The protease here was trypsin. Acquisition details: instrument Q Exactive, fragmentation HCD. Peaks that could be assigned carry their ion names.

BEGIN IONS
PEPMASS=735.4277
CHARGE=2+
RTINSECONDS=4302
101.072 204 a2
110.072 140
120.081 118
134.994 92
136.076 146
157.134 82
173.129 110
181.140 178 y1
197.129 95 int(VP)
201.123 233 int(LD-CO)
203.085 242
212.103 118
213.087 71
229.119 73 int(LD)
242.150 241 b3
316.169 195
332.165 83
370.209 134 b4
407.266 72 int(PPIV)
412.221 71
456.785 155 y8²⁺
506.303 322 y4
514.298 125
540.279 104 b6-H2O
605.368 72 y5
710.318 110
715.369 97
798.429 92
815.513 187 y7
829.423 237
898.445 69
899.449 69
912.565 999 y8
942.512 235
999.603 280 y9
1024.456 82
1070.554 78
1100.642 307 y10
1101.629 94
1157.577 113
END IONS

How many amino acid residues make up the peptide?
The peptide is 14 residues long.

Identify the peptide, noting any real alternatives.
AGLQTSPPIVPLDR(+6) - 0.99

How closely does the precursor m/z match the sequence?
Compared with the calculated m/z (735.4245), the error amounts to +4.3 ppm.

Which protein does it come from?
Peroxisomal membrane protein PEX16 (PEX16, Q9Y5Y5), residues 133 to 146.